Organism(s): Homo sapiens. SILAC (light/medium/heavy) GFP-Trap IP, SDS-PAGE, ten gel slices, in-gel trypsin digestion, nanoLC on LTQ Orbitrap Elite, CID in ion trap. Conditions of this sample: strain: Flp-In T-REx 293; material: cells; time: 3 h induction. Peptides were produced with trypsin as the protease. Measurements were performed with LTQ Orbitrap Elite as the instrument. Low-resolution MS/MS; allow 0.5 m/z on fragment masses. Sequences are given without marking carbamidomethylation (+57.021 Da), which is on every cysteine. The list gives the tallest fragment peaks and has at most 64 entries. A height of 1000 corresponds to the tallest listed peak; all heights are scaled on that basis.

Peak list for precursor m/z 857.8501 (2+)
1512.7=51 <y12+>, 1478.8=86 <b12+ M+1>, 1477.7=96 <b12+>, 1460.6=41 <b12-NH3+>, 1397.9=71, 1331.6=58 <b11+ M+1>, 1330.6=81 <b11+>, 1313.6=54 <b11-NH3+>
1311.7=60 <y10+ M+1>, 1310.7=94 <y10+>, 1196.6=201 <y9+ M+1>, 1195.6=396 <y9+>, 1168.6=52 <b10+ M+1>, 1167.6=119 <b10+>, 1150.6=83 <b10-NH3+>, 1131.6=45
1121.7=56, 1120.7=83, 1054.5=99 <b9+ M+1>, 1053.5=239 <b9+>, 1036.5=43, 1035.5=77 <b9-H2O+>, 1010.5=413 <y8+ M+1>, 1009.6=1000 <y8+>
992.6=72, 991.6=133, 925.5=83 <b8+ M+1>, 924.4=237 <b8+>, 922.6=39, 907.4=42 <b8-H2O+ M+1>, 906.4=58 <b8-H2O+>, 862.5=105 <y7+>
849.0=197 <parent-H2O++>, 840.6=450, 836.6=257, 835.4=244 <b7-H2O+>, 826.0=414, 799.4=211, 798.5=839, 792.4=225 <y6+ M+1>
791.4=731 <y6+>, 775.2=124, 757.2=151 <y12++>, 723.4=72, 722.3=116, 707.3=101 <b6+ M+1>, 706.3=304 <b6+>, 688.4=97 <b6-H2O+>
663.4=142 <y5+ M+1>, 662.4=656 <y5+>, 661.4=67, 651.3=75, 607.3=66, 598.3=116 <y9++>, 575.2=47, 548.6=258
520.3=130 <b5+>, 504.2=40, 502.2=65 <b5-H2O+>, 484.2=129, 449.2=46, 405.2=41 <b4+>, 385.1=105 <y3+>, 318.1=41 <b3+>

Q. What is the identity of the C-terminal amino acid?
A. R (arginine).

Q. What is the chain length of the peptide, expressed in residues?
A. Number of residues: 14.

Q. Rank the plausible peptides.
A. AMDSDWFAENYM(+15.99)GR(+6.02) - 0.99

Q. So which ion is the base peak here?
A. Ion: y8+. m/z: 1009.6. Corresponds to the last 8 residues (FAENYMGR), charge 1+.